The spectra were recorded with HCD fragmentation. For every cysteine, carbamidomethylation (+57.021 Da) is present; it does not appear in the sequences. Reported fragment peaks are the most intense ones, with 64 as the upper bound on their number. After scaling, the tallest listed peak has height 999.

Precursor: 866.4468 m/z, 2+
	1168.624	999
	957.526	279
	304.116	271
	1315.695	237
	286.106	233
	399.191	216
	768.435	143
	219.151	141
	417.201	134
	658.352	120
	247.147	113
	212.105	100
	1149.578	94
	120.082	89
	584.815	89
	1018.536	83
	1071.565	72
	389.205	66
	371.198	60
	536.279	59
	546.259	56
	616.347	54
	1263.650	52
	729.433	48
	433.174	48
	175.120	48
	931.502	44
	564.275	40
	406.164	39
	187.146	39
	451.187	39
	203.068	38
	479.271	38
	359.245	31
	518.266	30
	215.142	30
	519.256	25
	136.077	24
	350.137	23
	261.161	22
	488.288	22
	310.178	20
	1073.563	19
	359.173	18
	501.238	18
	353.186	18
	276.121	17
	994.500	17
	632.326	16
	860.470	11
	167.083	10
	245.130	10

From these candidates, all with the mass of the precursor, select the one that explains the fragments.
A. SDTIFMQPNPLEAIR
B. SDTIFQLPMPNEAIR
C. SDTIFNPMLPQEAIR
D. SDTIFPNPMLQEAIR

Pick D, SDTIFPNPMLQEAIR.

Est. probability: 0.99
Fragment ions: {"immonium F": 120.082, "y1": 175.120, "int(TI-CO)": 187.146, "b2": 203.068, "int(PN)": 212.105, "int(TI)": 215.142, "int(FP)": 245.130, "int(IF)": 261.161, "a3": 276.121, "b3-H2O": 286.106, "b3": 304.116, "int(LQE-H2O)": 353.186, "int(FPN)": 359.173, "y3": 359.245, "int(LQE)": 371.198, "a4": 389.205, "b4-H2O": 399.191, "b4": 417.201, "y8^2": 479.271, "y4": 488.288, "a5": 536.279, "b5-H2O": 546.259, "b5": 564.275, "y10^2": 584.815, "y5": 616.347, "y11^2": 658.352, "y6": 729.433, "y7": 860.470, "y8": 957.526, "y9": 1071.565, "y10": 1168.624, "y11": 1315.695}